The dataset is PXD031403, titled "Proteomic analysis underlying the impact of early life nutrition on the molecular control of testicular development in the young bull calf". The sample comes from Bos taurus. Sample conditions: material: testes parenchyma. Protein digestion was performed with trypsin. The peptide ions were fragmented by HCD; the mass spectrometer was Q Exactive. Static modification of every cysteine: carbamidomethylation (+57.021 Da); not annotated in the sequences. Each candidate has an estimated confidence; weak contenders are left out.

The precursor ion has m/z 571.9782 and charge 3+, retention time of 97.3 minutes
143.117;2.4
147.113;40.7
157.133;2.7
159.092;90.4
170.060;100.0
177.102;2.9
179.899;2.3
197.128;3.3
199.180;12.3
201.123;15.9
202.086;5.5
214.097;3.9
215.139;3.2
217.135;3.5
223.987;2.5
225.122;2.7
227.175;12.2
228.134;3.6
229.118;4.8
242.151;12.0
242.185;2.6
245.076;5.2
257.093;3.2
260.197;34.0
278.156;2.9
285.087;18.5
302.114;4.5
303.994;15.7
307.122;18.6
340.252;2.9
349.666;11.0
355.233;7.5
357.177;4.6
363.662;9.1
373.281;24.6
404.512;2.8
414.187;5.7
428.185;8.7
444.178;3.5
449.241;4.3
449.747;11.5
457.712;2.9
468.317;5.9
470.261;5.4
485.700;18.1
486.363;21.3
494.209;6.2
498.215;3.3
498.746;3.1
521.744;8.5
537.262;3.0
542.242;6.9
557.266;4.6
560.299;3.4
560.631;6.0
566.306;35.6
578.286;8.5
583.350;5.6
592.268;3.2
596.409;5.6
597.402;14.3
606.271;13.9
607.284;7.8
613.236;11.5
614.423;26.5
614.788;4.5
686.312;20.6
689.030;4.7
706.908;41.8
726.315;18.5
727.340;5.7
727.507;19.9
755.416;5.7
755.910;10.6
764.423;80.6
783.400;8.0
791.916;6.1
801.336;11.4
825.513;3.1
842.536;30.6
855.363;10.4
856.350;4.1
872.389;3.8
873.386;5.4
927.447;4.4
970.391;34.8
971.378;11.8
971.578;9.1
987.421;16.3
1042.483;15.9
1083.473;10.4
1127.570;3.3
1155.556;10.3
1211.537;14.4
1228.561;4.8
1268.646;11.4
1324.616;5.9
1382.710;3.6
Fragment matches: 147.113 = y1; 260.197 = y2; 373.281 = y3; 486.363 = y4; 614.423 = y5; 727.507 = y6; 842.536 = y7; 971.578 = y8; 706.908 = y12(2+); 764.423 = y13(2+); 302.114 = b2; 872.389 = b7; 987.421 = b8; 494.209 = b8(2+); 1228.561 = b10; 614.788 = b10(2+); 242.185 = y2-H2O; 597.402 = y5-NH3; 825.513 = y7-NH3; 755.416 = y13-H2O(2+); 755.910 = y13-NH3(2+); 498.215 = b4-NH3; 613.236 = b5-NH3; 307.122 = b5-NH3(2+); 726.315 = b6-NH3; 363.662 = b6-NH3(2+); 855.363 = b7-NH3; 428.185 = b7-NH3(2+); 970.391 = b8-NH3; 485.700 = b8-NH3(2+); 1083.473 = b9-NH3; 542.242 = b9-NH3(2+); 1211.537 = b10-NH3; 606.271 = b10-NH3(2+); 1324.616 = b11-NH3; 566.306 = precursor-NH3(3+); 199.180 = int. IL-CO; 201.123 = int. DL-CO; 227.175 = int. IL; 229.118 = int. DL; 242.151 = int. LQ; 245.076 = int. ED; 355.233 = int. LQI; 357.177 = int. DLQ; 468.317 = int. LQIL; 470.261 = int. DLQI; 159.092 = imm. W
Call: WDGRDLEDLQILIK
Confidence: firm
Elemental formula: C77H124N20O24
Precursor error: +1.8 ppm
Matched intensity: 66%
Backbone bonds with an ion: 10 of 13
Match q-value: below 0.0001
Taxon: Bos taurus